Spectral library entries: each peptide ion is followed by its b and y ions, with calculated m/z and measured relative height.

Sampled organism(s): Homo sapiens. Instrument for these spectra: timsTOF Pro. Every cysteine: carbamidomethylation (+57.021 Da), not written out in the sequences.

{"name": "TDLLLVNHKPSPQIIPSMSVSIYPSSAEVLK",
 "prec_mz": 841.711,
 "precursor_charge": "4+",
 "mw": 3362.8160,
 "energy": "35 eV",
 "ions": [[330.166, 39, "b3"], [359.265, 11, "y3"], [415.735, 28, "y8++"], [497.266, 26, "y9++"], [646.377, 22, "y6"], [655.403, 34, "b6"], [733.409, 40, "y7"], [778.943, 30, "b14++"], [830.462, 100, "y8"], [835.485, 27, "b15++"], [927.528, 37, "b17++"], [993.048, 32, "b18++"], [993.525, 27, "y9"], [1025.050, 24, "y19++"], [1034.599, 22, "b9"], [1036.564, 33, "b19++"], [1129.614, 22, "b21++"], [1193.641, 13, "y11"]]}

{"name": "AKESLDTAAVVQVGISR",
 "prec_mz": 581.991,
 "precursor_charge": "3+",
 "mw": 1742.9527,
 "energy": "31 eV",
 "ions": [[322.666, 52, "b6++"], [373.190, 57, "b7++"], [375.235, 33, "y3"], [379.730, 52, "y7++"], [408.709, 52, "b8++"], [416.214, 15, "b4"], [432.257, 100, "y4"], [444.227, 64, "b9++"], [531.325, 99, "y5"], [543.295, 36, "b11++"], [644.325, 35, "b6"], [659.383, 48, "y6"], [745.373, 26, "b7"], [758.452, 79, "y7"], [816.410, 48, "b8"], [857.520, 17, "y8"], [887.447, 52, "b9"], [928.557, 29, "y9"], [986.515, 28, "b10"], [999.595, 8, "y10"], [1085.584, 27, "b11"]]}

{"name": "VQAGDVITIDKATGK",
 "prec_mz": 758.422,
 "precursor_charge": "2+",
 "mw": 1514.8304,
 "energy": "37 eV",
 "ions": [[471.220, 97, "b5"], [504.314, 12, "y5"], [570.288, 68, "b6"], [619.341, 100, "y6"], [683.372, 38, "b7"], [732.425, 71, "y7"], [833.473, 56, "y8"], [946.557, 37, "y9"], [1045.625, 11, "y10"], [1217.674, 30, "y12"], [1288.711, 63, "y13"]]}

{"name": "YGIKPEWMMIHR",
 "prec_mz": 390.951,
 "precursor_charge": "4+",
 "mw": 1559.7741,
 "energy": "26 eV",
 "ions": [[312.178, 100, "y2"], [425.262, 17, "y3"], [501.736, 93, "y7++"], [556.302, 85, "y4"], [687.343, 51, "y5"], [688.366, 86, "b6"], [873.422, 58, "y6"], [874.446, 45, "b7"]]}

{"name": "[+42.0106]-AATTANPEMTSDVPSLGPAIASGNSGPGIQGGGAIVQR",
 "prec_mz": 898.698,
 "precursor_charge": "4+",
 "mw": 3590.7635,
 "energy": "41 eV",
 "ions": [[443.249, 100, "y9++"], [458.225, 95, "b5"], [499.791, 65, "y10++"], [515.330, 49, "y4"], [700.410, 42, "y7"], [757.432, 81, "y8"], [777.903, 22, "y17++"], [798.363, 61, "b8"], [885.490, 91, "y9"], [954.008, 18, "y21++"], [1209.670, 67, "y13"], [1296.702, 32, "y14"]]}

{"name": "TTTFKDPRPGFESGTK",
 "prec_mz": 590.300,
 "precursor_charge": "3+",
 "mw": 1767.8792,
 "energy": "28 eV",
 "ions": [[304.150, 28, "b3"], [451.219, 4, "b4"], [538.280, 100, "y10++"], [694.341, 13, "b6"], [783.899, 36, "y14++"], [822.399, 36, "y8"], [1075.553, 16, "y10"]]}